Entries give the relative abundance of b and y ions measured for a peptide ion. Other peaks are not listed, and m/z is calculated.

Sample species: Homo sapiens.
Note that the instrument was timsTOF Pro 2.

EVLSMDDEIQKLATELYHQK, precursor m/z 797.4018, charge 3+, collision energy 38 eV
• 229.118 → 66 "b(2)";
• 275.171 → 58 "y(2)";
• 412.230 → 59 "y(3)";
• 429.234 → 12 "b(4)";
• 459.738 → 11 "y(7)^2+";
• 575.294 → 12 "y(4)";
• 615.846 → 92 "y(10)^2+";
• 675.302 → 25 "b(6)";
• 688.378 → 11 "y(5)";
• 817.420 → 14 "y(6)";
• 908.456 → 100 "b(16)^2+";
• 915.965 → 28 "y(15)^2+";
• 918.468 → 100 "y(7)";
• 981.485 → 11 "y(16)^2+";
• 989.505 → 12 "y(8)";
• 1025.001 → 34 "y(17)^2+";
• 1081.544 → 16 "y(18)^2+";
• 1102.589 → 38 "y(9)";
• 1230.684 → 33 "y(10)";
• 1358.743 → 56 "y(11)"

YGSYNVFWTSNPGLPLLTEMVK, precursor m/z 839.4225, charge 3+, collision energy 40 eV
• 246.181 → 28 "y(2)";
• 308.124 → 14 "b(3)";
• 377.222 → 28 "y(3)";
• 465.770 → 34 "y(8)^2+";
• 506.264 → 47 "y(4)";
• 522.312 → 7 "y(9)^2+";
• 585.230 → 31 "b(5)";
• 599.349 → 48 "y(11)^2+";
• 607.312 → 13 "y(5)";
• 684.299 → 51 "b(6)";
• 720.396 → 25 "y(6)";
• 831.367 → 14 "b(7)";
• 833.480 → 16 "y(7)";
• 930.533 → 100 "y(8)";
• 1017.446 → 6 "b(8)";
• 1023.540 → 24 "y(18)^2+";
• 1043.617 → 37 "y(9)";
• 1100.638 → 6 "y(10)";
• 1197.691 → 51 "y(11)";
• 1205.526 → 14 "b(10)";
• 1311.734 → 9 "y(12)";
• 1319.569 → 12 "b(11)";
• 1685.893 → 14 "y(15)"

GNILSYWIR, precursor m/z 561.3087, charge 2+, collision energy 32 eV
• 285.156 → 56 "b(3)";
• 288.203 → 30 "y(2)";
• 474.282 → 100 "y(3)";
• 637.346 → 51 "y(4)";
• 724.378 → 89 "y(5)";
• 837.462 → 12 "y(6)"

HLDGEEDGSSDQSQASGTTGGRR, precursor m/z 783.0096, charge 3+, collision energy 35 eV
• 251.150 → 26 "b(2)";
• 324.183 → 43 "y(6)^2+";
• 539.273 → 54 "y(11)^2+";
• 552.241 → 12 "b(5)";
• 603.303 → 38 "y(12)^2+";
• 635.745 → 71 "b(12)^2+";
• 681.284 → 22 "b(6)";
• 776.359 → 13 "y(16)^2+";
• 796.311 → 47 "b(7)";
• 833.872 → 21 "y(17)^2+";
• 898.394 → 46 "y(18)^2+";
• 991.426 → 100 "y(20)^2+";
• 1048.939 → 74 "y(21)^2+";
• 1105.481 → 39 "y(22)^2+";
• 1142.423 → 43 "b(11)"

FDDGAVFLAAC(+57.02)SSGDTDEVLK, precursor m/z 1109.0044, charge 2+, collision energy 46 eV
• 378.130 → 41 "b(3)";
• 506.188 → 100 "b(5)";
• 605.257 → 76 "b(6)";
• 704.383 → 88 "y(6)";
• 752.325 → 84 "b(7)";
• 865.409 → 55 "b(8)";
• 876.431 → 67 "y(8)";
• 936.446 → 22 "b(9)";
• 1007.483 → 65 "b(10)";
• 1050.495 → 24 "y(10)";
• 1210.526 → 24 "y(11)";
• 1281.563 → 69 "y(12)";
• 1352.600 → 24 "y(13)";
• 1465.684 → 53 "y(14)";
• 1612.752 → 22 "y(15)"

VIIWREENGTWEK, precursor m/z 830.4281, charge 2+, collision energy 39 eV
• 213.160 → 43 "b(2)";
• 276.155 → 10 "y(2)";
• 326.244 → 100 "b(3)";
• 462.235 → 21 "y(3)";
• 563.282 → 22 "y(4)";
• 620.304 → 63 "y(5)";
• 668.424 → 10 "b(5)";
• 734.347 → 23 "y(6)";
• 926.509 → 30 "b(7)";
• 992.432 → 11 "y(8)";
• 1040.552 → 14 "b(8)";
• 1148.533 → 10 "y(9)";
• 1198.621 → 13 "b(10)";
• 1384.701 → 42 "b(11)";
• 1447.696 → 26 "y(11)";
• 1513.743 → 10 "b(12)"

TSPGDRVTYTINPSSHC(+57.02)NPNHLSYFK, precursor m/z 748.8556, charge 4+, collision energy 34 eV
• 539.762 → 22 "b(10)^2+";
• 560.283 → 39 "y(9)^2+";
• 657.361 → 20 "y(5)";
• 708.828 → 100 "y(11)^2+";
• 745.368 → 72 "b(14)^2+";
• 844.386 → 22 "y(14)^2+";
• 901.407 → 10 "y(15)^2+";
• 1191.600 → 11 "b(11)";
• 1305.643 → 21 "b(12)";
• 1503.680 → 11 "y(12)"

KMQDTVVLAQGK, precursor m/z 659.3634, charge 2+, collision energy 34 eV
• 332.193 → 84 "y(3)";
• 403.230 → 61 "y(4)";
• 503.228 → 61 "b(4)";
• 516.314 → 66 "y(5)";
• 604.276 → 16 "b(5)";
• 615.382 → 45 "y(6)";
• 703.344 → 94 "b(6)";
• 714.451 → 33 "y(7)";
• 802.413 → 100 "b(7)";
• 915.497 → 34 "b(8)";
• 930.525 → 33 "y(9)";
• 986.534 → 39 "b(9)";
• 1058.584 → 47 "y(10)";
• 1189.625 → 36 "y(11)"

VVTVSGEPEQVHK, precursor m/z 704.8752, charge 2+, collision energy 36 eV
• 199.144 → 71 "b(2)";
• 284.172 → 64 "y(2)";
• 300.192 → 52 "b(3)";
• 486.292 → 59 "b(5)";
• 511.299 → 100 "y(4)";
• 640.341 → 26 "y(5)";
• 672.356 → 66 "b(7)";
• 737.394 → 71 "y(6)";
• 923.458 → 13 "y(8)";
• 1010.490 → 66 "y(9)";
• 1109.559 → 81 "y(10)";
• 1210.606 → 12 "y(11)"